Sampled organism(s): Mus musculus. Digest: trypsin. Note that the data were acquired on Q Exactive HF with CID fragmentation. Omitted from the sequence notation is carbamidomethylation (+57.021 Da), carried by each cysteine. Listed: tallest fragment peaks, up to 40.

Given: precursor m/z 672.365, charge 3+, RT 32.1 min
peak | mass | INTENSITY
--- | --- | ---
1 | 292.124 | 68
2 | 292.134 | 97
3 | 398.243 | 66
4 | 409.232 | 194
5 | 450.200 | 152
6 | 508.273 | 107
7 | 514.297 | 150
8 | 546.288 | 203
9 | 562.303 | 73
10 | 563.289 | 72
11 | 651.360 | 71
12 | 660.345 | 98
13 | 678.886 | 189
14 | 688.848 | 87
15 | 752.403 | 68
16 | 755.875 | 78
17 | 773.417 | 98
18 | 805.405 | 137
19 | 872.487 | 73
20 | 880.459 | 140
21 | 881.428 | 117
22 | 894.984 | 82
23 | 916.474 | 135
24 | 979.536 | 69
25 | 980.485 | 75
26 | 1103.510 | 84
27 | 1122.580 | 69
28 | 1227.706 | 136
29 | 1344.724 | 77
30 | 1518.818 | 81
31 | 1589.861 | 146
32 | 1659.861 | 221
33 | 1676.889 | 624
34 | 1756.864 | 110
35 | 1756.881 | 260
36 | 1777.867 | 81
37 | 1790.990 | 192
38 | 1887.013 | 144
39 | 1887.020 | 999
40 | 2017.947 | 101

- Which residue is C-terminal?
  Arginine [R].

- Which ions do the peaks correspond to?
  y16 1887.020, y14 1676.889, y14-NH3 1659.861, y4 546.288, y3 409.232, int SAYQ 450.200, y13 1589.861, y10 1227.706, y7 916.474, y8++ 508.273, b7 660.345, y12 1518.818, y17++ 979.536

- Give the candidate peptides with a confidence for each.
    GAPISAYQIVVEQLHPHR - firm

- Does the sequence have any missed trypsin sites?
  No missed sites.

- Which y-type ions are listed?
  y3, y4, y7, y8, y10, y12, y13, y14, y16 and y17.